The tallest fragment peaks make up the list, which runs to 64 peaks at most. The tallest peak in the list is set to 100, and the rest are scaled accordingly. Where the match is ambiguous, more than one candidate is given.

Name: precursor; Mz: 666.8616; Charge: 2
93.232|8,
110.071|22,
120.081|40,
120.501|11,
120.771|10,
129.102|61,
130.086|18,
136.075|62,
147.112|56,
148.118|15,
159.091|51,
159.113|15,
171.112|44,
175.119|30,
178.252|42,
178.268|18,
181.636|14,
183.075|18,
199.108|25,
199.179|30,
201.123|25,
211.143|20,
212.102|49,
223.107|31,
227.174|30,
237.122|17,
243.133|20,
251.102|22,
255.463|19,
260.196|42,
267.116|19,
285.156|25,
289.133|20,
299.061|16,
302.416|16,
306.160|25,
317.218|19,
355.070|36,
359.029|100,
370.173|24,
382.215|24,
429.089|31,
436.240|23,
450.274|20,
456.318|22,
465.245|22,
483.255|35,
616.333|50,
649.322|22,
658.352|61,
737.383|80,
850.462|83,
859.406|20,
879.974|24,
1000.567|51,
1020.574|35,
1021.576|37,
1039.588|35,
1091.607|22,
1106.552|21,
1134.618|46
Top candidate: TPNGLIFTNDLK [confident, 99%]
Mass error: +0.1 ppm
Matched intensity: 41%
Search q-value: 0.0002
Fragment ions:
850.46 → y7
737.38 → y6
658.35 → precursor-NH3 2+
129.10 → y1-H2O
147.11 → y1
616.33 → y11 2+
1134.62 → y10
171.11 → a2
260.20 → y2
120.08 → Imm-F
1021.58 → y9 iso1
1020.57 → y9
483.26 → b5
285.16 → a3
199.11 → b2
370.17 → b4
465.25 → b5-H2O
130.09 → y1-NH3
148.12 → y1 iso1

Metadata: Experimental condition: organism: Saccharomyces cerevisiae. For digestion, trypsin was used. Frag. method: HCD.